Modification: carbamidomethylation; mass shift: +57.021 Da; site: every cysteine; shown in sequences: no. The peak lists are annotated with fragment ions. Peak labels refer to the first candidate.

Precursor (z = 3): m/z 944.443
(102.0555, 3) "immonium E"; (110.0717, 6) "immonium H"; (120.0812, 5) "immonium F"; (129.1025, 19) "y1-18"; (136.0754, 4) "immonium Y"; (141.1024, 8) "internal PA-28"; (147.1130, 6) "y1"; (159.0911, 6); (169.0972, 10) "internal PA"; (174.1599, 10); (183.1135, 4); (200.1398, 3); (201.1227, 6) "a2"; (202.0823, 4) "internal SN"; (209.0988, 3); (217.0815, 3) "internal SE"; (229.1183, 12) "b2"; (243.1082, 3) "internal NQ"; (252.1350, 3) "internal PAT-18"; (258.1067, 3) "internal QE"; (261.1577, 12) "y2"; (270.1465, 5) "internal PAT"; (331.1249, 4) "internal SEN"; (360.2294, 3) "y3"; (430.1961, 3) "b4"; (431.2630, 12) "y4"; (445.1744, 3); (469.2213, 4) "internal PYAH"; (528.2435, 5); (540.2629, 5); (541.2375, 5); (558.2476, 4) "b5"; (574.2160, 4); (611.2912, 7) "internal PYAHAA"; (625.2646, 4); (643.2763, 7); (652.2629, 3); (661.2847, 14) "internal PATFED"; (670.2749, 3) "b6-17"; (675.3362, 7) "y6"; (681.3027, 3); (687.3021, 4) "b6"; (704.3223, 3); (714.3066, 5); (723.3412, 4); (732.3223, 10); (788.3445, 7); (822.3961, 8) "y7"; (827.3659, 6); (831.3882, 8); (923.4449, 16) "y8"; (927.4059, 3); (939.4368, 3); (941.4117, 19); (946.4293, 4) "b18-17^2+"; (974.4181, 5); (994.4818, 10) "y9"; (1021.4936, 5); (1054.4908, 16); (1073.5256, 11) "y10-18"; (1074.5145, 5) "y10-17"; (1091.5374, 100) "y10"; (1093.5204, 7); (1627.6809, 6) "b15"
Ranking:
#1 IDSNQEPYAHAASENIPATFEDAVNK, 99%
PTMs: none; Calculated mass: 2830.3046 Da; Intensity explained: 67%; Bond coverage: 14 of 25; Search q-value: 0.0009

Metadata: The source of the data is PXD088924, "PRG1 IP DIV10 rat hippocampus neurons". The origin of the sample is Rattus norvegicus. Experimental condition: material: primary hippocampal neurons, immunoprecipitate; time: 10 days in vitro. The digest was prepared with trypsin. MS instrument: Q Exactive HF-X. Note that fragments of known charge are reported as if singly charged.